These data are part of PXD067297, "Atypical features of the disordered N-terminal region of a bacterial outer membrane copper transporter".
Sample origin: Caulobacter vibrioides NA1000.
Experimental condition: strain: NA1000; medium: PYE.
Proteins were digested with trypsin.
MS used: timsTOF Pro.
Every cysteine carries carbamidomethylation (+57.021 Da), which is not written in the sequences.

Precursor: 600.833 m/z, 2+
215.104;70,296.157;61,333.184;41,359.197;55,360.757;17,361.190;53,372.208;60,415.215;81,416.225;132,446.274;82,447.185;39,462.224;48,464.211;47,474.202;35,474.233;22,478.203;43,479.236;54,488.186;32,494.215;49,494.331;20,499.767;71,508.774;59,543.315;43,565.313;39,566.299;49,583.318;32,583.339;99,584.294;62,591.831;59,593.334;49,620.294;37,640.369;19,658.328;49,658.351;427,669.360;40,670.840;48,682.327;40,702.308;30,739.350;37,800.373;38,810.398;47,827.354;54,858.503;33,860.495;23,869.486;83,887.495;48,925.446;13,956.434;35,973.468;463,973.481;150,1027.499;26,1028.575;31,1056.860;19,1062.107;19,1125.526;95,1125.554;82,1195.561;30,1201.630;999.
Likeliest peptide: ALETKPVN(deam)ATR (85%)
Chemical formula: C51H89N15O18
Intensity explained: 23%
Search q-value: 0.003
From protein: Transketolase (CCNA_03735, A0A0H3CFS6)
Fragment ions: 462.224 y4, 658.351 y6, 887.495 y8, 508.774 y9^2, 565.313 y10^2, 415.215 b4, 543.315 b5, 640.369 b6, 869.486 y8-18, 499.767 y9-18^2, 296.157 b3-18, 591.831 p-18^2